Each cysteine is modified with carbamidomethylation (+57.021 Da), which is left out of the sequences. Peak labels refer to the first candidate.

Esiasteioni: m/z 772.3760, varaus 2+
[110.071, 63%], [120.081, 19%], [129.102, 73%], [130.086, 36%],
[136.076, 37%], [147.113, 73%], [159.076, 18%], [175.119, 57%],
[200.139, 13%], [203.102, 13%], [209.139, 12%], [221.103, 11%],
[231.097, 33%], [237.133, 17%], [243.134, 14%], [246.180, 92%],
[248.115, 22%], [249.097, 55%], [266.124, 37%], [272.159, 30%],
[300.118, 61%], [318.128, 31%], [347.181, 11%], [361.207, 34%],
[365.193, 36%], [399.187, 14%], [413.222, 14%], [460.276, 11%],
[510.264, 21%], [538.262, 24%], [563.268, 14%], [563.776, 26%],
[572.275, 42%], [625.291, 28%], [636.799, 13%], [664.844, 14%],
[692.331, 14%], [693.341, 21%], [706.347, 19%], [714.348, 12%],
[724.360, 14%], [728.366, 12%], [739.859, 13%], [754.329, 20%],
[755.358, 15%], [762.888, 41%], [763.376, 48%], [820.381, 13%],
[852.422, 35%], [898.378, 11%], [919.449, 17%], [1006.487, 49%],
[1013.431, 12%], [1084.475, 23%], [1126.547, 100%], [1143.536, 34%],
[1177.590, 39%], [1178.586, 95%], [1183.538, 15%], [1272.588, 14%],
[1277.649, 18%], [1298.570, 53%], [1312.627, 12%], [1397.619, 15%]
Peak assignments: [(246.180, "y2+"), (129.102, "y1-H2O+"), (147.113, "y1+"), (110.071, "imm H"), (1298.570, "b12+"), (1006.487, "y9+"), (763.376, "precursor-H2O++"), (572.275, "y10++"), (130.086, "y1-NH3+"), (361.207, "y3+"), (1143.536, "y10+"), (272.159, "b3+"), (625.291, "b6+"), (538.262, "b5+"), (1084.475, "b10+"), (693.341, "y12++"), (510.264, "a5+"), (706.347, "b7-H2O+"), (159.076, "b2+"), (919.449, "y8+"), (1183.538, "b11+"), (1397.619, "b13+"), (1272.588, "y11+"), (563.268, "y10-H2O++"), (243.134, "LE internal"), (724.360, "b7+"), (636.799, "y11++"), (820.381, "y7+"), (1013.431, "b9+"), (460.276, "y4+")]
Leading candidate: SALEHSVQ[+0.9840]CAVDVK
Confidence in the match: 65%
Also possible: none
Observed mass: 1542.737 Da

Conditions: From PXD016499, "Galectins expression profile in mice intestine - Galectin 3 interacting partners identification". Sampled organism(s): Mus musculus. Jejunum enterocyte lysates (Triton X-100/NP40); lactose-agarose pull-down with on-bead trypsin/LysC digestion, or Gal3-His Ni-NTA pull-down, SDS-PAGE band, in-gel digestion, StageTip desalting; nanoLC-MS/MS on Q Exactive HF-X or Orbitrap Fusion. Conditions of this sample: strain: C57BL/6; material: jejunum enterocytes. Digested with trypsin. Which fragmentation method? HCD.